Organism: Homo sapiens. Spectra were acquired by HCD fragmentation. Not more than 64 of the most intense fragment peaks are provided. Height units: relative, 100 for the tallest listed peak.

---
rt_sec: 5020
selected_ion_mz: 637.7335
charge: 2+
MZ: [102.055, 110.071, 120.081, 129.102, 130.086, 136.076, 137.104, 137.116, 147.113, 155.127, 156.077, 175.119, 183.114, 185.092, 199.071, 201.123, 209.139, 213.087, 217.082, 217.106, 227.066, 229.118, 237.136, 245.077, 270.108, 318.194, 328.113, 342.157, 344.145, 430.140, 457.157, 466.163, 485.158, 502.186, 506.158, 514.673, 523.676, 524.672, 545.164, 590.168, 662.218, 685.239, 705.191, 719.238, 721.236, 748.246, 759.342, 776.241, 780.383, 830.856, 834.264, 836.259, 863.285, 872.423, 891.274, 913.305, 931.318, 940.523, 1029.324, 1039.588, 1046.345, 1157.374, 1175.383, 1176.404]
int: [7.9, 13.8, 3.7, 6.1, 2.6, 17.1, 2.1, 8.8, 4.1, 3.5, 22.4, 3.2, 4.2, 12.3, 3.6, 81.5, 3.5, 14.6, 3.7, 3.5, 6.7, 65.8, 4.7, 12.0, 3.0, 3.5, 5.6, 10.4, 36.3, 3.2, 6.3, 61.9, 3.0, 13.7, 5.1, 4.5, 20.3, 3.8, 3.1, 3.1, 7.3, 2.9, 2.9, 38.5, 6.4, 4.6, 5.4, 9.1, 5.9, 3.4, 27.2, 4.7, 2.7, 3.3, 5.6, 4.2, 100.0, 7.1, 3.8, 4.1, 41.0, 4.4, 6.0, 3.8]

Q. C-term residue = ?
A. Histidine, symbol H.

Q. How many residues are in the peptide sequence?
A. The peptide has 10 residues.

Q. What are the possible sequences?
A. VEDPDGC(cam)C(cam)WH
P(correct): 99%

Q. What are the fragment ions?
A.
- immonium E, 102.055
- immonium H, 110.071
- y1, 156.077
- internal DP-CO, 185.092
- a2, 201.123
- internal DP, 213.087
- internal ED-CO, 217.082
- internal ED-H2O, 227.066
- b2, 229.118
- internal ED, 245.077
- internal PDG, 270.108
- internal DPD, 328.113
- y2, 342.157
- b3, 344.145
- internal PDGC(cam), 430.140
- y7-H2O²⁺, 457.157
- y7²⁺, 466.163
- y3, 502.186
- y8-H2O²⁺, 514.673
- y8²⁺, 523.676
- internal PDGC(cam)C(cam), 590.168
- y4, 662.218
- y5, 719.238
- y6, 834.264
- y7-H2O, 913.305
- y7, 931.318
- y8, 1046.345
- y9-H2O, 1157.374
- y9, 1175.383

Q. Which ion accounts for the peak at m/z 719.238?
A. For m/z 719.238, the assignment is y5: the last 5 residues (GCCWH), charge 1+.